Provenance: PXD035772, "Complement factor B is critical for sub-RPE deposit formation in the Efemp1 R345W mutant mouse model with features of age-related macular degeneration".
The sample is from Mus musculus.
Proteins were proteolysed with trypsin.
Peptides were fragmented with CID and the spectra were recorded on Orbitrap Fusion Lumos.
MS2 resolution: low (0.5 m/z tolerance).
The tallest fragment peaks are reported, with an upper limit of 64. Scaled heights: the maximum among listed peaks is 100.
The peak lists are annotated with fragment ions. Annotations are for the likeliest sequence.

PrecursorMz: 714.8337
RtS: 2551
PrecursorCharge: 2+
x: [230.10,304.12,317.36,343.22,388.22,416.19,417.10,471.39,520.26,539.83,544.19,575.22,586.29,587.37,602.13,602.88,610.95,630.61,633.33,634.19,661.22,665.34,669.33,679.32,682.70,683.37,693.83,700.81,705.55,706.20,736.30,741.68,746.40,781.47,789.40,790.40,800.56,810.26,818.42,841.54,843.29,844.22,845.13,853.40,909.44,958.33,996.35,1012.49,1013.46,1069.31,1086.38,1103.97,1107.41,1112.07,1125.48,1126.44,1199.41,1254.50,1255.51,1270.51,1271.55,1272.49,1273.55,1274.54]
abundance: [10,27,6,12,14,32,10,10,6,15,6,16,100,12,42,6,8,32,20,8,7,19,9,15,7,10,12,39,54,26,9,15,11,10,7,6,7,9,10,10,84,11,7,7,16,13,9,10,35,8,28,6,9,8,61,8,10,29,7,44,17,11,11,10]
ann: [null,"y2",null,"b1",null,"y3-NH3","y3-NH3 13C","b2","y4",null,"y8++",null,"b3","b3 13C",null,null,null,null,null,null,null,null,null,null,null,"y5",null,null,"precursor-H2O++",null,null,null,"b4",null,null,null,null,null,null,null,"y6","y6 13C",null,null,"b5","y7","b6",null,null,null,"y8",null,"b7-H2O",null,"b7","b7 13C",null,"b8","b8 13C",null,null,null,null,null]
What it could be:
* (+229.16)-IQDC(+57.02)YSEER [99%]
Molecular formula: C56[13C]4H94N15[15N]O22S
Monoisotopic mass: 1427.6554 Da
Mass error: -1.8 ppm
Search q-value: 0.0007
Protein match: ABPBG20 (Scgb2b20, J3QK77)
Organism: Mus musculus
Neutral mass: 1427.653 Da